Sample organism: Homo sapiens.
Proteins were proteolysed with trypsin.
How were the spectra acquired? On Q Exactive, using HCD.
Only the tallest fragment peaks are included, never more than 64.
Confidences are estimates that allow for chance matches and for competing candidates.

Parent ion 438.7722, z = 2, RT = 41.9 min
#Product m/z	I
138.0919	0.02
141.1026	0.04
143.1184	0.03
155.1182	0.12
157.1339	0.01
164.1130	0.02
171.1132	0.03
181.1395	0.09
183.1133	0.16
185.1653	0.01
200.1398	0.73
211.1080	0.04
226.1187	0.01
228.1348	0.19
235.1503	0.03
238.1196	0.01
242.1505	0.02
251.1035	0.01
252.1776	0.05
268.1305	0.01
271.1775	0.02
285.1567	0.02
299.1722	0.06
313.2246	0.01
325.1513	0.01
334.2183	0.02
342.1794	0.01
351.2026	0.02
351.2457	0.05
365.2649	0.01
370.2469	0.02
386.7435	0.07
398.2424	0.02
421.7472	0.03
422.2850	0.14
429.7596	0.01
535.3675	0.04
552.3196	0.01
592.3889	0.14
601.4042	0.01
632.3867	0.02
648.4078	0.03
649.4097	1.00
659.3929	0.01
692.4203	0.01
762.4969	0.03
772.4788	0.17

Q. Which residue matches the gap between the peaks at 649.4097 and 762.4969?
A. It works out to 113.0872, which fits leucine or isoleucine (L/I) (residue mass 113.0841).

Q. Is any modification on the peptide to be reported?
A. Yes. Modification entry: a heavy SILAC label on K5 and a heavy SILAC label on R7.

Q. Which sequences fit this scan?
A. NLLTK[+8.0142]NR[+10.0083]
Assignment confidence: 0.85

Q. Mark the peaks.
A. 299.1722 = y2 +NR[+10.0083]; 649.4097 = y5 +LTK[+8.0142]; 762.4969 = y6 +L; 228.1348 = b2 +NL; 692.4203 = b6; 632.3867 = y5-NH3; 211.1080 = b2-NH3; 200.1398 = a2; 313.2246 = a3

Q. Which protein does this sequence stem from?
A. Exportin-7 (XPO7, Q9UIA9), residues 1049 to 1055.

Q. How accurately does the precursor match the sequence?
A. Calculation gives m/z 438.7727, hence an error of -1.0 ppm.

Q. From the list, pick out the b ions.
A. b2 and b6.

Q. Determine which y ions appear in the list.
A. y2, y5 and y6.